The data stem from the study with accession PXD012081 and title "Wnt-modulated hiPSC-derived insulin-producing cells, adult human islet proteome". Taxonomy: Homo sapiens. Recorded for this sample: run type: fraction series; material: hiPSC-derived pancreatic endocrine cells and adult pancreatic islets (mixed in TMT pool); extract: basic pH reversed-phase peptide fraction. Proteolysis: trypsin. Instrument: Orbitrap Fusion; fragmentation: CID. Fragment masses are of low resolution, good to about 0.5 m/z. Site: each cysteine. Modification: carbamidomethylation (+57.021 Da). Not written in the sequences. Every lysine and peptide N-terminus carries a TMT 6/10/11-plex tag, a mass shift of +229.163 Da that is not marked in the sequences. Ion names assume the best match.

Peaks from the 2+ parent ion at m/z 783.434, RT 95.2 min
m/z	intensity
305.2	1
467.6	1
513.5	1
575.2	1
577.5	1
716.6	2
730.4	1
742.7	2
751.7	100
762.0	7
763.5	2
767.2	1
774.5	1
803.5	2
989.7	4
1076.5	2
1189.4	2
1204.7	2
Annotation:
989.7,y8
1076.5,y9
803.5,b5
Sequence: M(+15.99)LSPEQTVIFR (prob. 90%)
Modifications: oxidation on M1 | Formula: C67[13C]4H117N16[15N]O20S | Monoisotopic mass: 1564.8486 Da | Share of listed intensity explained: 6% | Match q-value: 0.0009 | From protein: von Willebrand factor A domain-containing protein 5A (VWA5A, O00534) | Organism: Homo sapiens | Neutral mass: 1564.853 Da | Order not fixed by the main ion series: M1-L2, P4-E5, Q6-R11